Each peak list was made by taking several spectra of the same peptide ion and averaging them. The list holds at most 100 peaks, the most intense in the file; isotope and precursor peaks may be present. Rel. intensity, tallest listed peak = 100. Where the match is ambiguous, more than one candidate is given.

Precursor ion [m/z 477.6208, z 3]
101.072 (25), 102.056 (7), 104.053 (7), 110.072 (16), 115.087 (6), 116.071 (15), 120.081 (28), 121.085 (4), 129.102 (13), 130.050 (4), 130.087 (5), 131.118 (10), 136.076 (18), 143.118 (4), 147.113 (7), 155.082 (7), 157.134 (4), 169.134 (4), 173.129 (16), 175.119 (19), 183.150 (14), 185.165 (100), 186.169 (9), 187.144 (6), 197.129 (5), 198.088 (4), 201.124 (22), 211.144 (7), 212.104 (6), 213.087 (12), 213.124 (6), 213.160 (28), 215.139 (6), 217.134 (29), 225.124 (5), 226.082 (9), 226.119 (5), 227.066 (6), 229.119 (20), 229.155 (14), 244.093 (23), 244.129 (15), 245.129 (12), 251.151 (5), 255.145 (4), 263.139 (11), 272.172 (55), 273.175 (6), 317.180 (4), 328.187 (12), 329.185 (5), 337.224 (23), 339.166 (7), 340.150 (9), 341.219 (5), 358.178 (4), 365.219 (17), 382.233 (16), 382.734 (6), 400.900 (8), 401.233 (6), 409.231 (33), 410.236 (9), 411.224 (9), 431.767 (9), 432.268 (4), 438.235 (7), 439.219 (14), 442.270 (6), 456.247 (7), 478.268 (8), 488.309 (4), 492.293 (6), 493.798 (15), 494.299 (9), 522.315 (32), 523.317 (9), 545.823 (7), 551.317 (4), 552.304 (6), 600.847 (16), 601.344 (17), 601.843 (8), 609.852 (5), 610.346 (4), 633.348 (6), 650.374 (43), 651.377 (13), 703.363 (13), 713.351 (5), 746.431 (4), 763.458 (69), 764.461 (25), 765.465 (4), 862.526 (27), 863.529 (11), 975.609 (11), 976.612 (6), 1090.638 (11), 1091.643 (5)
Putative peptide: VLQDLVLQLHPR (0.99)
Modifications: none
Theoretical neutral mass: 1429.8405 Da
Matched intensity: 63%
Protein match: Uncharacterized protein YjaA (yjaA, P09162)
Location: 46-57
Taxon: Escherichia coli
Order taken from the database: V1-L2
Explained peaks: 101.072 (imm Q); 110.072 (imm H); 175.119 (y1); 185.165 (a2); 186.169 (a2 isotope); 201.124 (internal DL-CO); 213.160 (b2); 229.119 (internal DL); 244.093 (internal QD); 251.151 (internal LH); 255.145 (y2-NH3); 272.172 (y2); 273.175 (y2 isotope); 317.180 (y5-NH3 2+); 328.187 (internal DLV); 329.185 (internal DLV isotope); 341.219 (b3); 382.233 (y6 2+); 382.734 (y6 2+ isotope); 409.231 (y3); 410.236 (y3 isotope); 431.767 (y7 2+); 432.268 (y7 2+ isotope); 438.235 (b4-H2O); 439.219 (b4-NH3); 456.247 (b4); 488.309 (y8 2+); 492.293 (internal LQLH); 522.315 (y4); 523.317 (y4 isotope); 545.823 (y9 2+); 551.317 (b5-H2O); 552.304 (b5-NH3); 600.847 (y10-H2O 2+); 601.344 (y10-NH3 2+); 601.843 (y10-NH3 2+ isotope); 609.852 (y10 2+); 610.346 (y10 2+ isotope); 633.348 (y5-NH3); 650.374 (y5); 651.377 (y5 isotope); 746.431 (y6-NH3); 763.458 (y6); 764.461 (y6 isotope); 765.465 (y6 2nd isotope); 862.526 (y7); 863.529 (y7 isotope); 975.609 (y8); 976.612 (y8 isotope); 1090.638 (y9); 1091.643 (y9 isotope)

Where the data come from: The sample was sourced from Escherichia coli. MS2 fragmentation method: HCD.